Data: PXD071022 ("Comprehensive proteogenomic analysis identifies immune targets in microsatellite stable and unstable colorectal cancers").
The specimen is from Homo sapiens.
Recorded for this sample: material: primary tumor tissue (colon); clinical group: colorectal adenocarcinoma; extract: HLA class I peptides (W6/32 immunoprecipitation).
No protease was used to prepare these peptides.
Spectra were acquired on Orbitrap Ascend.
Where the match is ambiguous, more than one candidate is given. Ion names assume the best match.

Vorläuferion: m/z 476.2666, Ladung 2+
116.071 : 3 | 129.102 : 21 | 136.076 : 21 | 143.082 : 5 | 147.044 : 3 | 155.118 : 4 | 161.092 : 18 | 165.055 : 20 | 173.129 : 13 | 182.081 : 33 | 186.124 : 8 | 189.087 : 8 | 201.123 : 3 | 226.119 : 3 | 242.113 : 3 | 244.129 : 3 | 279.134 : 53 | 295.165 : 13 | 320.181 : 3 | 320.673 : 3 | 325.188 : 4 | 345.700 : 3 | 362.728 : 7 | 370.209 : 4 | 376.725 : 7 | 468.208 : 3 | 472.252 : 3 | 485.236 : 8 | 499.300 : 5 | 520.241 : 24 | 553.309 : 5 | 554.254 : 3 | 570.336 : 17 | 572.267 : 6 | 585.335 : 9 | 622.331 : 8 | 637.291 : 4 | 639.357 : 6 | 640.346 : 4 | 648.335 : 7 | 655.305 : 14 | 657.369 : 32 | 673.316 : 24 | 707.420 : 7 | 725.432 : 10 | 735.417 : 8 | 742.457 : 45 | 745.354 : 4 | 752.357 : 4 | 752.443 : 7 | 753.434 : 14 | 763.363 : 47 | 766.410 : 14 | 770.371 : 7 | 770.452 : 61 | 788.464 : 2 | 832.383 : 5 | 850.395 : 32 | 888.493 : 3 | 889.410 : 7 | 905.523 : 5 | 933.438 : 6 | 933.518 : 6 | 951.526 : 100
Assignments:
136.076: imm(Y)
182.081: y1
186.124: b2
295.165: y2
320.181: b7-H2O 2+
320.673: b7-NH3 2+
376.725: b8-H2O 2+
499.300: b5
553.309: b6-NH3
570.336: b6
639.357: b7-H2O
640.346: b7-NH3
657.369: b7
742.457: a8
752.443: b8-H2O
753.434: b8-NH3
766.410: y7
770.452: b8
951.526: precursor
Call: GKKGQASLY (99%)
Calculated monoisotopic mass: 950.5185 Da
Cleavages seen: 5 of 8
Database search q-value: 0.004
Organism: Homo sapiens
Precursor neutral mass: 950.519 Da
Probable co-eluting peptide: TSDKPGSPY, charge 2, m/z 476.23; its peaks: b2 189.087, y2 279.134, y5 520.241, y6 648.335, b7 673.316, y7 763.363, b8 770.371, y8 850.395